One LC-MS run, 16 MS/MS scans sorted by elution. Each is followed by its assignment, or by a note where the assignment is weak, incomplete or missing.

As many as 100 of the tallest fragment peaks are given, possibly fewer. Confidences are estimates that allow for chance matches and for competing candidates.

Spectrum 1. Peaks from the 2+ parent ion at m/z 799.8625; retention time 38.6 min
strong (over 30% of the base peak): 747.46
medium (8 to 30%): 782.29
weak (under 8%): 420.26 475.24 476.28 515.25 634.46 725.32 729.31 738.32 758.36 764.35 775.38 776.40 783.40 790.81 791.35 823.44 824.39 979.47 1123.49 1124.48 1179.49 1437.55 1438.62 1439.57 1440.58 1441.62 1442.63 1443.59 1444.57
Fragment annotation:
- y3 +WNR, 475.24
- y6 +QGD, 775.38
- b1 +[+304.2071]-D, 420.26
- b6, 823.44
- b9 +QGD, 1123.49
Ranked matches:
- [+304.2071]-DSSGGDQGDWNR picked at isotope +1 - 70%

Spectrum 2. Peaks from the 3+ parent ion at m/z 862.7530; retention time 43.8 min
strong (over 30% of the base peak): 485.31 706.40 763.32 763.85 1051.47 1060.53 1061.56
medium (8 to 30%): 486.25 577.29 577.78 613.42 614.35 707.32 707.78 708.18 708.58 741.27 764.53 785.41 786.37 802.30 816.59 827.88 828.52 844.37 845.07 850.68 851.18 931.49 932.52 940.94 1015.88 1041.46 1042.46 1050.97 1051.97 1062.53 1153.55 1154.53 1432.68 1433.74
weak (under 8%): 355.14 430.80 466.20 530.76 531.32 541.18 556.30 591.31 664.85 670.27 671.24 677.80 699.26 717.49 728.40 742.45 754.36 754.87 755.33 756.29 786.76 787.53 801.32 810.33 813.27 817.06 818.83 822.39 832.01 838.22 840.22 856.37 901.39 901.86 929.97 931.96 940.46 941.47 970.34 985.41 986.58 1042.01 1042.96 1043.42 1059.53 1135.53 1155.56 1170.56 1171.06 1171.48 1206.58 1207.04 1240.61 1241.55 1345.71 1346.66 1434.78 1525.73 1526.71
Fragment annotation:
- y5, 485.31
- y6 +A, 556.30
- y7 +G, 613.42
- y8 +D, 728.40
- y9 +G, 785.41
- y11 +EA, 985.41
- y13 +PA, 1153.55
- y13 2+, 577.29
- y14 +S, 1240.61
- y17 +PST, 1525.73
- y17 2+, 763.85
- y18 2+ +E, 827.88
- y21 2+ +PGA, 940.46
- b3 +[+304.2071]-QSA, 591.31
- b4 +D, 706.40
- b7 +PGA, 931.49
- b8 +E, 1060.53
- b11 +PST, 1345.71
- b12 +S, 1432.68
- b19 2+, 1015.88
- b20 2+ +A, 1051.47
- b23 2+ +PAA, 1170.56
- b12-H2O 2+, 707.78
- y5 M+1, 486.25
- y7 M+1, 614.35
- b4 M+1, 707.32
- b8 M+1, 1061.56
- y13 M+1, 1154.53
- y14 M+1, 1241.55
- b11 M+1, 1346.66
Ranked matches:
- [+304.2071]-QSADPGAEPSTSPAEAGDGAPAAAR picked at isotope +1 - 99%

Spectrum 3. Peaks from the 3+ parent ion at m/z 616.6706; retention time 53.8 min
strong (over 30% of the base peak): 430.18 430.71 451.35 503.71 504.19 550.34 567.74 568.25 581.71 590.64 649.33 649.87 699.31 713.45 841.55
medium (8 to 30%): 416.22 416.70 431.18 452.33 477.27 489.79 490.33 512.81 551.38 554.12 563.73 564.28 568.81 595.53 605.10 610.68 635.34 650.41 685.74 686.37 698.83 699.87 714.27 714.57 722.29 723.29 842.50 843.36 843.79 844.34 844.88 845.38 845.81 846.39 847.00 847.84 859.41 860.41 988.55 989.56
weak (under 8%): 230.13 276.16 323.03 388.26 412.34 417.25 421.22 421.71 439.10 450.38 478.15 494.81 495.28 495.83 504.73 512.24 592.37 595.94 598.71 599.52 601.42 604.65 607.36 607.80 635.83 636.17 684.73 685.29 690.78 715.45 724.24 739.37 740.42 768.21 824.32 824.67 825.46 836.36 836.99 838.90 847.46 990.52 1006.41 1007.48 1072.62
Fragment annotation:
- y1 +K[+304.2071], 451.35
- y2 +V, 550.34
- y3 +Y, 713.45
- y4 +Q, 841.55
- y5 +F, 988.55
- y8 2+ +SGH, 635.34
- y9 2+ +T, 686.37
- b2 +[+304.2071]-GD, 477.27
- b5 +TSG, 722.29
- b6 +H, 859.41
- b6 2+, 430.18
- b7 +F, 1006.41
- b7 2+, 503.71
- b8 2+ +Q, 568.25
- b9 2+ +Y, 649.33
- b10 2+ +V, 699.31
- p-H2O 3+, 610.68
- y1 M+1, 452.33
- b2 M+1, 478.15
- y2 M+1, 551.38
- y3 M+1, 714.27
- b5 M+1, 723.29
- b6 M+1, 860.41
Ranked matches:
- [+304.2071]-GDTSGHFQYVK[+304.2071] picked at isotope +1 - 98%

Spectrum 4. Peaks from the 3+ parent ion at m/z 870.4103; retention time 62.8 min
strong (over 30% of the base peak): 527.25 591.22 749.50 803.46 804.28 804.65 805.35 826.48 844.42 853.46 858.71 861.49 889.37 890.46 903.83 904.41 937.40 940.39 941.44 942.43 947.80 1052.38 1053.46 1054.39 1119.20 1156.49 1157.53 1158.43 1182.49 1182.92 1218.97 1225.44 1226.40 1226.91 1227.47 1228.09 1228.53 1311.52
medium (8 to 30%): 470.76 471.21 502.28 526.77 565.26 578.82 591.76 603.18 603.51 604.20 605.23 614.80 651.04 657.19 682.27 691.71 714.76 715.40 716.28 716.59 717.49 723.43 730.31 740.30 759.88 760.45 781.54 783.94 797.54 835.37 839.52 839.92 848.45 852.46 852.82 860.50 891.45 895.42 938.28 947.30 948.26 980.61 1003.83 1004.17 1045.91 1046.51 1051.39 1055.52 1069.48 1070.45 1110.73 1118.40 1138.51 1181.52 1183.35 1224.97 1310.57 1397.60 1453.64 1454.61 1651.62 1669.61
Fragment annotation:
- y5, 502.28
- y6 +T, 603.18
- y8 +SL, 803.46
- y9 +H, 940.39
- y10 +E, 1069.48
- y11 +S, 1156.49
- y11 2+, 578.82
- y12 +A, 1227.47
- y14 2+ +EA, 714.76
- y16 2+ +YE, 860.50
- b3 +[+304.2071]-YYE, 760.45
- b4 +E, 889.37
- b5 +Y, 1052.38
- b6 +E, 1181.52
- b7 +E, 1310.57
- b12 2+, 903.83
- b13 2+ +S, 947.30
- b17 2+, 1118.40
- b18 2+ +Q, 1182.49
- y11-H2O, 1138.51
- y9 2+ or y14-H2O 3+, 470.76
- y8 M+1, 804.28
Ranked matches:
- [+304.2071]-YYEEYEEAASEHSLTGAQAR picked at isotope +1 - 99%

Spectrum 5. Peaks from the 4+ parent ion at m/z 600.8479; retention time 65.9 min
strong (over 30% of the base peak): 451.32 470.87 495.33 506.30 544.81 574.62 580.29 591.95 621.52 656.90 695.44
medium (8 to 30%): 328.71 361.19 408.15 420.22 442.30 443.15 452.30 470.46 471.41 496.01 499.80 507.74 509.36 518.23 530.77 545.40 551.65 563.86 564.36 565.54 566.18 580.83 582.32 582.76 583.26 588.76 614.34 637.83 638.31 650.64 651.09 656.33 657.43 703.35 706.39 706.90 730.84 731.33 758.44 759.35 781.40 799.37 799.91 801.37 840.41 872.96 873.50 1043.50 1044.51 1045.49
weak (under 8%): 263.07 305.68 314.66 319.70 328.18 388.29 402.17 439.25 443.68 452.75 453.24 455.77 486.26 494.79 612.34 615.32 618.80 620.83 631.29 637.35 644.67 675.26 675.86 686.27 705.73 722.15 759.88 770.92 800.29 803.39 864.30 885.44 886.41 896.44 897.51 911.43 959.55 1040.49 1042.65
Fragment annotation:
- y1 +K[+304.2071], 451.32
- y3 2+ +GK[+304.2071], 470.87
- y4 2+ +A, 506.30
- y6 2+ +N[+0.9840]D, 621.52
- y7 2+ +A, 656.90
- y8 2+ +V, 706.39
- y9 2+ +E, 770.92
- y10 2+ +G, 799.37
- y11 2+ +F, 872.96
- b1 +[+304.2071]-H, 442.30
- b3 +TI, 656.33
- b3 2+, 328.71
- b4 +F, 803.39
- b6 2+ +GE, 495.33
- b7 2+ +V, 544.81
- b8 2+ +A, 580.29
- b9 2+ +N[+0.9840], 637.83
- b10 2+ +D, 695.44
- b11 2+ +A, 730.84
- b12 2+ +G, 759.35
- y1 M+1, 452.30
Ranked matches:
- [+304.2071]-HTIFGEVAN[+0.9840]DAGK[+304.2071]K[+304.2071] - 95%

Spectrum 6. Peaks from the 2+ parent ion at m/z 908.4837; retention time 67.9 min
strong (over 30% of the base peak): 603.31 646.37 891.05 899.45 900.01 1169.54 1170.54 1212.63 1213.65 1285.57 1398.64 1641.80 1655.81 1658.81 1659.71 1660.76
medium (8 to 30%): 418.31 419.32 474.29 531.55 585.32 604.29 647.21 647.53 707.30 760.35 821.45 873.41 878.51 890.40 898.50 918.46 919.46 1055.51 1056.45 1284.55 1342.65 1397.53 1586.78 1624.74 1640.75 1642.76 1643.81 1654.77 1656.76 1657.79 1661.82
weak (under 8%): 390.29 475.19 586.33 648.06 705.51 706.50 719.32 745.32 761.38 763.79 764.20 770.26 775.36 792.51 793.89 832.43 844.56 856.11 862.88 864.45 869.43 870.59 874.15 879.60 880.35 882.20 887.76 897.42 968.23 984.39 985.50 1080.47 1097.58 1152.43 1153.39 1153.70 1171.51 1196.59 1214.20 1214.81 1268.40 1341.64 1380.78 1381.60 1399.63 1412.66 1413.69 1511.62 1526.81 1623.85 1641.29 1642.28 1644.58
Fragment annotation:
- y4, 474.29
- y5 +E, 603.31
- y8 +SLD, 918.46
- y9 +H, 1055.51
- y10 +N[+0.9840], 1170.54
- y11 +D, 1285.57
- y12 +I, 1398.64
- b1 +[+304.2071]-L, 418.31
- b2 +I, 531.55
- b3 +D, 646.37
- b5 +N[+0.9840]H, 898.50
- b6 +S, 985.50
- b8 +LD, 1213.65
- b9 +E, 1342.65
- b10 +A, 1413.69
- b11 +I, 1526.81
- b12 +D, 1641.80
- b12 2+, 821.45
- y5-H2O, 585.32
- y12-NH3, 1381.60
- b8-NH3, 1196.59
- b12-H2O, 1623.85
- b12-NH3, 1624.74
- a1, 390.29
- p-H2O 2+, 899.45
- y4 M+1, 475.19
- y5 M+1, 604.29
- b3 M+1, 647.21
- y10 M+1, 1171.51
- y12 M+1, 1399.63
Ranked matches:
- [+304.2071]-LIDN[+0.9840]HSLDEAIDR - 80%
- [+304.2071]-LIDNHSLDEAIDR picked at isotope +1 - 5%
The extra dalton could be deamidation or an isotope peak.

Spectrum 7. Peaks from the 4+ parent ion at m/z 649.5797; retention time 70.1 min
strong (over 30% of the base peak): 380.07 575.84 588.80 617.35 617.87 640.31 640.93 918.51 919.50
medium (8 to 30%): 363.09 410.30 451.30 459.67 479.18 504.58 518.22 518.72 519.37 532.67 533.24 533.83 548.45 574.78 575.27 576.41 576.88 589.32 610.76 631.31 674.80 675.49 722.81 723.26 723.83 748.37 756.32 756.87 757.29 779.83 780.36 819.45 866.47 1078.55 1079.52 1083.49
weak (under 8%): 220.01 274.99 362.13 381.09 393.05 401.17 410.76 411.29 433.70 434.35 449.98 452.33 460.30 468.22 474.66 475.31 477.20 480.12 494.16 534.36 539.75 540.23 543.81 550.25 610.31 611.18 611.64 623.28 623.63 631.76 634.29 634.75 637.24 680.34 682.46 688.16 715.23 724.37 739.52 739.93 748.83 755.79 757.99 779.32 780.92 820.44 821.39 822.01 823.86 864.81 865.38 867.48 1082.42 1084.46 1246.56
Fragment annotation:
- y1 +K[+304.2071], 451.30
- y3 +C[+57.0215]A, 682.46
- y4 +H, 819.45
- y4 2+, 410.30
- y6 2+ +SE, 518.22
- y7 2+ +I, 574.78
- y8 2+ +A, 610.76
- y9 2+ +Q, 674.80
- y10 2+ +Y, 756.32
- y12 3+ +SE, 576.41
- b2 +[+304.2071]-VE, 533.24
- b3 +F, 680.34
- b5 +GE, 866.47
- b7 +SE, 1082.42
- b10 2+ +YQA, 723.26
- b11 2+ +I, 779.83
- y1 M+1, 452.33
Ranked matches:
- [+304.2071]-VEFGESEYQAISEHC[+57.0215]AK[+304.2071] picked at isotope +3 - 90%

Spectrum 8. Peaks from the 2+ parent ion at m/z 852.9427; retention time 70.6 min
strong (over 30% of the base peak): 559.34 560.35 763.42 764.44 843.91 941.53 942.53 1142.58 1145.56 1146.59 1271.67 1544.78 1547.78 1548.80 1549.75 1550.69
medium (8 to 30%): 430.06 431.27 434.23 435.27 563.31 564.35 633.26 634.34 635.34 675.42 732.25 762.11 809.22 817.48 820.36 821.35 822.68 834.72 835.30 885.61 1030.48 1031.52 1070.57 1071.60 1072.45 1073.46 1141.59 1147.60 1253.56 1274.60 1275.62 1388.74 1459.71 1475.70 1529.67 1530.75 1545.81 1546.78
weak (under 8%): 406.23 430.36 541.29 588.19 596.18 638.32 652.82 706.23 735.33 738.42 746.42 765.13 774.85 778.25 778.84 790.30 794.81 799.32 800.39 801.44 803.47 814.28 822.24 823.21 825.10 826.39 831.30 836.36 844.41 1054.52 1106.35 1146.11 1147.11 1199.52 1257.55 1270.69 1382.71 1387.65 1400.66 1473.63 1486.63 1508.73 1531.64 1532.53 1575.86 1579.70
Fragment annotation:
- y4, 430.36
- y5 +E, 559.34
- y9, 941.53
- y10 +E, 1070.57
- y11 +A, 1141.59
- y12 +E, 1270.69
- b1 +[+304.2071]-E, 434.23
- b2 +E, 563.31
- b3 +A, 634.34
- b4 +E, 763.42
- b5 +G, 820.36
- b7 +PL, 1030.48
- b8 +D, 1145.56
- b9 +E, 1274.60
- b10 +L, 1387.65
- b12 +AA, 1529.67
- y5-H2O, 541.29
- y12-NH3, 1253.56
- a1, 406.23
- a4, 735.33
- p-H2O 2+, 843.91
- b1 M+1, 435.27
- b2 M+1, 564.35
- b4 M+1, 764.44
- b5 M+1, 821.35
Ranked matches:
- [+304.2071]-EEAEGPLDELAAR picked at isotope +1 - 99%

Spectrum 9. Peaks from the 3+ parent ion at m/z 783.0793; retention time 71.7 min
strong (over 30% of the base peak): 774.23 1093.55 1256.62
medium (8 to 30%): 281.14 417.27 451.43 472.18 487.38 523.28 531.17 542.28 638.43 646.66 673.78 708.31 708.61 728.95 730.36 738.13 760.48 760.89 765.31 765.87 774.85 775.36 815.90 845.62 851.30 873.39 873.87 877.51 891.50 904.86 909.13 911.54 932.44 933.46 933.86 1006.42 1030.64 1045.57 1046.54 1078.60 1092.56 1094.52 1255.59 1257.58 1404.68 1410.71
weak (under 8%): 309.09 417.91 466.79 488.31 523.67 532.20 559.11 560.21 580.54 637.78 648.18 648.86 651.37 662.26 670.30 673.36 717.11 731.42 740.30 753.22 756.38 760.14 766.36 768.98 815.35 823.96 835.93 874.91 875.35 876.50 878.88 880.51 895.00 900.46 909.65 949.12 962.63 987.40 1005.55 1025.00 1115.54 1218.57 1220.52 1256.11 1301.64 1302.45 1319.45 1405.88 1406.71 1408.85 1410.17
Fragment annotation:
- y3 +ELR, 417.27
- y4 +N, 531.17
- y7 +GAD, 774.23
- y8 +V, 873.39
- y13, 1301.64
- y13 2+, 651.37
- y14 2+ +I, 708.31
- b3 +[+304.2071]-AAL, 560.21
- b7, 932.44
- b8 +I, 1045.57
- b11 2+ +GDG, 637.78
- b12 2+ +A, 673.78
- b15 2+ +QVG, 815.90
- b16 2+ +A, 851.30
- y7-H2O, 756.38
- b3-H2O, 542.28
- b11-H2O, 1256.62
- b7 M+1, 933.46
- b11-H2O M+1, 1257.58
Ranked matches:
- [+304.2071]-AALSDAVIGDGAQVGADNELR picked at isotope +1 - 90%

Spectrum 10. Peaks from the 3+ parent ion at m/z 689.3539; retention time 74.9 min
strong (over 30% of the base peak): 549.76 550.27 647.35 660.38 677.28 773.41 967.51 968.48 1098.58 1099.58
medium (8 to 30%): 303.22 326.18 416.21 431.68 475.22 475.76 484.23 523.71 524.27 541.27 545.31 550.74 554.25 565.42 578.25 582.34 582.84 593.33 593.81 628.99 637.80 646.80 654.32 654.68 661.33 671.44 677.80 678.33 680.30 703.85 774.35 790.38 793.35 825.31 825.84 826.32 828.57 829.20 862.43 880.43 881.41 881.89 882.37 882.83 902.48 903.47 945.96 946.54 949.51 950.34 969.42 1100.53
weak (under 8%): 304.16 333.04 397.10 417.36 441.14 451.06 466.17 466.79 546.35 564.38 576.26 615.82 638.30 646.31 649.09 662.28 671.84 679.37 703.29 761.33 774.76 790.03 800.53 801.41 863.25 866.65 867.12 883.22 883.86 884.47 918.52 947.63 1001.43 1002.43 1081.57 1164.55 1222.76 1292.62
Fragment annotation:
- y2 +QR, 303.22
- y3 +L, 416.21
- y4 +E, 545.31
- y5 +D, 660.38
- y6 +I, 773.41
- y7 +E, 902.48
- y8 +V, 1001.43
- y9 +P, 1098.58
- y9 2+, 550.27
- y10 2+ +S, 593.81
- b2 +[+304.2071]-ME, 565.42
- b4 +ID, 793.35
- b5 +S, 880.43
- b6 +S, 967.51
- b8 2+ +PV, 582.34
- b9 +E, 1292.62
- b9 2+, 646.80
- b10 2+ +I, 703.85
- b13 2+ +DEL, 881.89
- b14 2+ +Q, 945.96
- y7-H2O, 884.47
- y9-NH3, 1081.57
- b5-H2O, 862.43
- b6-H2O, 949.51
- b9-H2O 2+, 637.80
- y3 M+1, 417.36
- y5 M+1, 661.33
- y6 M+1, 774.35
- b5-H2O M+1, 863.25
- b5 M+1, 881.41
- b6-H2O M+1, 950.34
Ranked matches:
- [+304.2071]-MEIDSSPVEIDELQR picked at isotope +1 - 99%

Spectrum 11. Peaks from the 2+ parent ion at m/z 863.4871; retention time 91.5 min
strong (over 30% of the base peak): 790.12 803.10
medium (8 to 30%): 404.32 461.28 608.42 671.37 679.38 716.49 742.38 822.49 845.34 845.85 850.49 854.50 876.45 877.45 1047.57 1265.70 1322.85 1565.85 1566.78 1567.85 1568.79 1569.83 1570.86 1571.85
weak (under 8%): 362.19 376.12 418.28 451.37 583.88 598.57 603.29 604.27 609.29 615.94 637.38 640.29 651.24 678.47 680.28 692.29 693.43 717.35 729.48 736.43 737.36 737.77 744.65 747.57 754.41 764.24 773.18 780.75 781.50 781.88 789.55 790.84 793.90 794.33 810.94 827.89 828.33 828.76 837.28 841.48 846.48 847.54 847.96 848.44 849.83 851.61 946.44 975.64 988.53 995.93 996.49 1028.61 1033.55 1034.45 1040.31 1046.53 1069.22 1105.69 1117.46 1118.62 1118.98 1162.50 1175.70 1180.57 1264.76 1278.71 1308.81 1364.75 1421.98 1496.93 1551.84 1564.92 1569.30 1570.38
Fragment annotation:
- y6, 692.29
- y8 +PS, 876.45
- y10 +GL, 1046.53
- y11 +A, 1117.46
- y12 +F, 1264.76
- b1 +[+304.2071]-G, 362.19
- b2 +V, 461.28
- b3 +F, 608.42
- b4 +A, 679.38
- b5 +G, 736.43
- b7 +LP, 946.44
- b8 +S, 1033.55
- y10-H2O, 1028.61
- b3 M+1, 609.29
Ranked matches:
- [+304.2071]-GVFAGLPSPFTATR picked at isotope +1 - 80%

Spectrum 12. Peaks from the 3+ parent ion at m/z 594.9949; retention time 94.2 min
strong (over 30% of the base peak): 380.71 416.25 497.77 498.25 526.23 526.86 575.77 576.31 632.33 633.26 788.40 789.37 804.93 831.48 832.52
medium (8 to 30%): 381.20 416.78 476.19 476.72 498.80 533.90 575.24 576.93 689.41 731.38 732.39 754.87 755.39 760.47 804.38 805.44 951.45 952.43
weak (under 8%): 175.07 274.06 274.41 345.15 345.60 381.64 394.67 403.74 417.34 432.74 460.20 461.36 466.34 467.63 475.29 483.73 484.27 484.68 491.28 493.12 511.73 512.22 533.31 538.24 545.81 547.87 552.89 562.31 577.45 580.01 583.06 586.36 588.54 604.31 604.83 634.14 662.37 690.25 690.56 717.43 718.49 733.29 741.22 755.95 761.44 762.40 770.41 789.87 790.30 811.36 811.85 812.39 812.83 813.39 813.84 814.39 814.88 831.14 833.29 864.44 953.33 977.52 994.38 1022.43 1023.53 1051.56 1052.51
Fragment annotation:
- y1 +R, 175.07
- y3 +WV, 460.20
- y4 +D, 575.24
- y5 +G, 632.33
- y6 +V, 731.38
- y7 +G, 788.40
- y7 2+, 394.67
- y8 +Y, 951.45
- y8 2+, 476.19
- y9 +A, 1022.43
- y9 2+, 511.73
- b1 +[+304.2071]-W, 491.28
- b3 +VV, 689.41
- b4 +A, 760.47
- b5 +A, 831.48
- b6 2+ +Y, 497.77
- b7 +G, 1051.56
- b7 2+, 526.23
- b8 2+ +V, 576.31
- b11 2+ +GDW, 755.39
- b12 2+ +V, 804.93
- a2, 562.31
- y3 M+1, 461.36
- b3 M+1, 690.25
- y7 M+1, 789.37
Ranked matches:
- [+304.2071]-WVVAAYGVGDWVR picked at isotope +1 - 99%

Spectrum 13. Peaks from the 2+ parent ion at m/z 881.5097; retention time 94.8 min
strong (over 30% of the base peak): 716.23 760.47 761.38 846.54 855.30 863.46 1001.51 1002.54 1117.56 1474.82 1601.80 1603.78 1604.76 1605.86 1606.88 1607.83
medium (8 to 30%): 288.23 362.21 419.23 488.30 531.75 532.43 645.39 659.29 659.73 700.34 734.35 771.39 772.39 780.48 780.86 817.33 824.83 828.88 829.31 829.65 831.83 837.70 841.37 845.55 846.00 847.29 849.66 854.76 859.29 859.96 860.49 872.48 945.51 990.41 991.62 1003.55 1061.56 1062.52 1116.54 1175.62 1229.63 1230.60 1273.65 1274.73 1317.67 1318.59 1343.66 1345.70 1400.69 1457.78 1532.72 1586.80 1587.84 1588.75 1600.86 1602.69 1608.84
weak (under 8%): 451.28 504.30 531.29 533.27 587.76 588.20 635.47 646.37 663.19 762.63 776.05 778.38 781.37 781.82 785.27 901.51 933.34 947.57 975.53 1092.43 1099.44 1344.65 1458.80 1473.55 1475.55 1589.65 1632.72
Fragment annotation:
- y2 +LR, 288.23
- y4 +AE, 488.30
- y6 +LV, 700.34
- y7 +A, 771.39
- y9 +TE, 1001.51
- y10 +D, 1116.54
- y11 +I, 1229.63
- b1 +[+304.2071]-G, 362.21
- b2 +G, 419.23
- b3 +L, 532.43
- b4 +I, 645.39
- b5 +D, 760.47
- b7 +TE, 990.41
- b8 +A, 1061.56
- b10 +LV, 1273.65
- b12 +AE, 1473.55
- b13 +L, 1586.80
- y10-NH3, 1099.44
- a3, 504.30
- b3 M+1, 533.27
- b4 M+1, 646.37
- b5 M+1, 761.38
- b8 M+1, 1062.52
- b13 M+1, 1587.84
Ranked matches:
- [+304.2071]-GGLIDTEALVAELR picked at isotope +1 - 90%

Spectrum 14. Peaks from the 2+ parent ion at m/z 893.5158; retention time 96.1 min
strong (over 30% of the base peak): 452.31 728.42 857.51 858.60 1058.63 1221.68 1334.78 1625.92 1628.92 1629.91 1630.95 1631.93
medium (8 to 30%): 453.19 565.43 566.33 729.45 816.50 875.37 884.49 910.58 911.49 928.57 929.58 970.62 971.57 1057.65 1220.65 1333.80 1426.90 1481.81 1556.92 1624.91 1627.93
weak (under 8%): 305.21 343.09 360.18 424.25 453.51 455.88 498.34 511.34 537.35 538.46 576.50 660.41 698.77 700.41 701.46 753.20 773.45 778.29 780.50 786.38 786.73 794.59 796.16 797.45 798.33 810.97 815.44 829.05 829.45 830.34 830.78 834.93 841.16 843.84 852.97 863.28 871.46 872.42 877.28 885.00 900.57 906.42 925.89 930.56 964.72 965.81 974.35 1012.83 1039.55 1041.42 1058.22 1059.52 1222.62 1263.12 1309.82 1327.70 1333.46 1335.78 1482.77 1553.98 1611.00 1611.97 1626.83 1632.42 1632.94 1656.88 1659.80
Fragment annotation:
- y3 +GQR, 360.18
- y8, 857.51
- y9 +L, 970.62
- y10 +S, 1057.65
- y11 +Y, 1220.65
- y12 +L, 1333.80
- b1 +[+304.2071]-F, 452.31
- b2 +L, 565.43
- b3 +Y, 728.42
- b4 +S, 815.44
- b5 +L, 928.57
- b12, 1611.00
- y10-H2O, 1039.55
- b4-H2O, 797.45
- b5-H2O, 910.58
- a1, 424.25
- a2, 537.35
- a3, 700.41
- a5, 900.57
- b1 M+1, 453.19
- b3 M+1, 729.45
- b4-H2O M+1, 798.33
- b5 M+1, 929.58
- b12 M+1, 1611.97
Ranked matches:
- [+304.2071]-FLYSLPTSLVGQR picked at isotope +1 - 99%

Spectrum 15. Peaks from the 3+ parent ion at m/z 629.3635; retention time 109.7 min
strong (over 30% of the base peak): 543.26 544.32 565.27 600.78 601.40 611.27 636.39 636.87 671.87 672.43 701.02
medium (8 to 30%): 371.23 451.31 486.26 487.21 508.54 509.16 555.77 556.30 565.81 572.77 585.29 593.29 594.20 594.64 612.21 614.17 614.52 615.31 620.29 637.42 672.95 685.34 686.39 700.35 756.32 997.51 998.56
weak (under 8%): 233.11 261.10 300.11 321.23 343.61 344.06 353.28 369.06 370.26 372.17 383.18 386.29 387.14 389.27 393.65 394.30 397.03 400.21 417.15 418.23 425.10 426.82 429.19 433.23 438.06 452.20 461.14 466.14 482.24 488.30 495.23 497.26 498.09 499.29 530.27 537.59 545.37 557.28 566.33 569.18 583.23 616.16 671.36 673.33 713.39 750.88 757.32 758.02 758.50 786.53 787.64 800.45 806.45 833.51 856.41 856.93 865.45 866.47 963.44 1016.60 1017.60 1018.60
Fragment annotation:
- y3 +PVR, 371.23
- y4 +D, 486.26
- y5 +G, 543.26
- y6 +A, 614.17
- y7 +A, 685.34
- y8 +A, 756.32
- b5, 786.53
- b6 2+ +D, 451.31
- b7 +D, 1016.60
- b8 2+ +L, 565.27
- b9 2+ +A, 600.78
- b10 2+ +A, 636.87
- b11 2+ +A, 671.87
- b12 2+ +G, 700.35
- b7-H2O, 998.56
- b8-H2O 2+, 556.30
- y3 M+1, 372.17
- y5 M+1, 544.32
- y8 M+1, 757.32
- b7 M+1, 1017.60
Ranked matches:
- [+304.2071]-LAALLDDLAAAGDPVR picked at isotope +1 - 90%

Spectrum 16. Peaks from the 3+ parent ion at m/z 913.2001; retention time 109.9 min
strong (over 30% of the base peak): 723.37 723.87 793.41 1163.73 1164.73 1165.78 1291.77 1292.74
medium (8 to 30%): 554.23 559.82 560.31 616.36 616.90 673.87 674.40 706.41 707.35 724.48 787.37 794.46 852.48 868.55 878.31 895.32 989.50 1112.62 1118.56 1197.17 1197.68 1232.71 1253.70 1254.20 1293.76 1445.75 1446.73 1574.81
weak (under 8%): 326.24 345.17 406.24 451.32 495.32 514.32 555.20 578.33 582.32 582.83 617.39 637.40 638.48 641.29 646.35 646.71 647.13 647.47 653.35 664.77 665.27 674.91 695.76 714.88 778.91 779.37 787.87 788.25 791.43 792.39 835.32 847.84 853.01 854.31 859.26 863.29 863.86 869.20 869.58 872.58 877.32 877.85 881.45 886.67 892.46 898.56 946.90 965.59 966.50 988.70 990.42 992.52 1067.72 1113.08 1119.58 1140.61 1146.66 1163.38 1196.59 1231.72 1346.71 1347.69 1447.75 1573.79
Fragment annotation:
- y3 +LGR, 345.17
- y8, 868.55
- y9 +P, 965.59
- y11 +PT, 1163.73
- y11 2+, 582.32
- y12 +Q, 1291.77
- y12 2+, 646.35
- b1 +[+304.2071]-T, 406.24
- b3 +TA, 578.33
- b4 +Q, 706.41
- b5 +S, 793.41
- b7 +PV, 989.50
- b8 +E, 1118.56
- b8 2+, 559.82
- b9 +L, 1231.72
- b9 2+, 616.36
- b10 +D, 1346.71
- b10 2+, 673.87
- b11 +V, 1445.75
- b11 2+, 723.87
- b12 +Q, 1573.79
- b12 2+, 787.37
- b20 2+, 1197.17
- b21 2+ +L, 1253.70
- y11-NH3, 1146.66
- b3-H2O, 560.31
- b4 M+1, 707.35
- b5 M+1, 794.46
- y9 M+1, 966.50
- b7 M+1, 990.42
- b8 M+1, 1119.58
- b10 M+1, 1347.69
- b11 M+1, 1446.73
Ranked matches:
- [+304.2071]-TTAQSPVELDVQPTPLALLLLGR picked at isotope +1 - 99%

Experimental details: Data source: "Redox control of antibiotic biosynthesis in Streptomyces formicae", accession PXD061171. The sample was obtained from Streptomyces formicae. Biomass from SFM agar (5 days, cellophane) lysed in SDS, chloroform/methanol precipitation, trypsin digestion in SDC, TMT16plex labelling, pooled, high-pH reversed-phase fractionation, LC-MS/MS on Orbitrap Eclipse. Sample details: material: whole-cell biomass; medium: SFM agar; time: 5 days growth. The digest was prepared with trypsin. Instrument: Orbitrap Eclipse, CID. Low-resolution MS/MS; allow 0.5 m/z on fragment masses.